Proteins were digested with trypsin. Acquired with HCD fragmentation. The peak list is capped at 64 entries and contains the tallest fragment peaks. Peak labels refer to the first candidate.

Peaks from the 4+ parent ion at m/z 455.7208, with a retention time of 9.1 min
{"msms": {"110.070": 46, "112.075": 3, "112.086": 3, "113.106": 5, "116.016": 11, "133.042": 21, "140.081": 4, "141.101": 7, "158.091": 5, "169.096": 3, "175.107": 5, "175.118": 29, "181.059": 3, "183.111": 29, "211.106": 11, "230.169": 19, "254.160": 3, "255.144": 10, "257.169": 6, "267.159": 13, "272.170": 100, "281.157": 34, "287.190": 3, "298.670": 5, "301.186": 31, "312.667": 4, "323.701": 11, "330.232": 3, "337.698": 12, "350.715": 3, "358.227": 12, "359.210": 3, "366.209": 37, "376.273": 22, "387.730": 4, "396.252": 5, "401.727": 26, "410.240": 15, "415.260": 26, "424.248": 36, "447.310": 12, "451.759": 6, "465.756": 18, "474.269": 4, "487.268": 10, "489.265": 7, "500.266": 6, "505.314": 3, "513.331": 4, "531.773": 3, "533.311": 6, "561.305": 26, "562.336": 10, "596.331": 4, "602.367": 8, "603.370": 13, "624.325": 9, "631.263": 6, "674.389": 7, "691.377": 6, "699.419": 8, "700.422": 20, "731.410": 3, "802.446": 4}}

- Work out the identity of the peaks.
  imm(H) 110.070; imm(R-NH3) 112.086; imm(C(cam)) 133.042; y1-NH3 158.091; y1 175.118; whole tag 230.169; y2-H2O 254.160; y2-NH3 255.144; y2 272.170; b3++ 281.157; b1 287.190; b4++ 337.698; b5++ 366.209; a2 396.252; b6++ 401.727; b2 424.248; b7++ 465.756; a3 533.311; b3 561.305; y5 631.263; b4 674.389; b5 731.410; b6 802.446

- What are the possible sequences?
  (+229.16)-GHHIGAQC(+57.02)VEDDPR [almost certain]

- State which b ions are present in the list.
  b1, b2, b3, b4, b5, b6 and b7.